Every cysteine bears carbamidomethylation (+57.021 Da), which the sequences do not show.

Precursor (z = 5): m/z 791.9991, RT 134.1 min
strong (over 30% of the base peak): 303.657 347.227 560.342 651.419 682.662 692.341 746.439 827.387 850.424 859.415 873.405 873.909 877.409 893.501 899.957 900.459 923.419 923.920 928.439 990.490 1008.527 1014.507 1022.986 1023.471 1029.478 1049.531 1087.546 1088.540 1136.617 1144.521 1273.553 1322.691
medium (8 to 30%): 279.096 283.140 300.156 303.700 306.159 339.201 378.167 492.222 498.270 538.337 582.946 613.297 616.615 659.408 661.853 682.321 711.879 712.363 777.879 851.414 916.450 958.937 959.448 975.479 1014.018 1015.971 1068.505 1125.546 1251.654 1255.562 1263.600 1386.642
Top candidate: not identified
Observed mass: 3954.959 Da

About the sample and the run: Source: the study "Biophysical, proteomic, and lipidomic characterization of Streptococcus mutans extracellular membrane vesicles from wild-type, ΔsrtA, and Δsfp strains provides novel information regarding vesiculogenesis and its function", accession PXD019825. Sampled organism(s): Streptococcus mutans serotype C. The sample: material: cytoplasmic membrane; medium: Terleckyj defined medium; genotype: wild type. The digest was prepared with trypsin. The spectra were recorded on Q Exactive HF.